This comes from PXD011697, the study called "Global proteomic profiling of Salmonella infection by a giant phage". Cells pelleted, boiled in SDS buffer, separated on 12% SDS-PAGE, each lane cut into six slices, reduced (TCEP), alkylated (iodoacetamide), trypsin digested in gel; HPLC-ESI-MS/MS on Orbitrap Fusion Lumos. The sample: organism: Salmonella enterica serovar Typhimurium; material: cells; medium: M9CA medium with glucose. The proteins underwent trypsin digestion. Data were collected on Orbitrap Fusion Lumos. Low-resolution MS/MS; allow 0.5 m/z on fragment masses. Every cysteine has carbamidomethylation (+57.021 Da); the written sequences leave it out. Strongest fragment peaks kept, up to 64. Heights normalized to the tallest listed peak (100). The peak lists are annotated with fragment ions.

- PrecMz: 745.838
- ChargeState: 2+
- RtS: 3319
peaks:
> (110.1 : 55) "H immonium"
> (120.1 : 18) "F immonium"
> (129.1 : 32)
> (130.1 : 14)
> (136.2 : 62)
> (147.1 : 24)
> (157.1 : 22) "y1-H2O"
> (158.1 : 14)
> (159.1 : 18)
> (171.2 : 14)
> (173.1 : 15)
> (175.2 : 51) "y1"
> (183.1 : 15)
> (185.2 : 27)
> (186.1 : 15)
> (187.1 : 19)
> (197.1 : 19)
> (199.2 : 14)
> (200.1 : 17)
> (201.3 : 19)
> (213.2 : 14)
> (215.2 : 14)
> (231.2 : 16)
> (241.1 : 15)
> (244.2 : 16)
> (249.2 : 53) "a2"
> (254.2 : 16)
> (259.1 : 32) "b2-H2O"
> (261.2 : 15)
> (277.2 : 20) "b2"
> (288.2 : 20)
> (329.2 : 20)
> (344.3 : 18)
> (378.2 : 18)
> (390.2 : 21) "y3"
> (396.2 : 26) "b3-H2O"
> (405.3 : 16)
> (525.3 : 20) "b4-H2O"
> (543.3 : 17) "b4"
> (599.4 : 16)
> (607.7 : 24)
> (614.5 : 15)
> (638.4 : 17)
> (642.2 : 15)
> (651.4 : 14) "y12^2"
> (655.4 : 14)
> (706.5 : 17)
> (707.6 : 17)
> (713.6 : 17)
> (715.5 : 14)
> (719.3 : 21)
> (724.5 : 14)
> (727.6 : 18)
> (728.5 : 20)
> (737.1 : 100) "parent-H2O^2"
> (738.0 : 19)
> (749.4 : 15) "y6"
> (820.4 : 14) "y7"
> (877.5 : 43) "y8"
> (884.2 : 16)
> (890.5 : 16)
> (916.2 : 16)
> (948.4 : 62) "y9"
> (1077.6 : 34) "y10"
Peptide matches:
  [Acetyl]-FSHEAGAMLDNTR: 0.85
  something unlisted: 0.15
Chemical formula: C62H95N19O22S; Monoisotopic mass: 1489.6620 Da; Bond coverage: 9 of 12; Observed mass: 1489.661 Da; Stretches of unproven order: M8-D10, N11-T12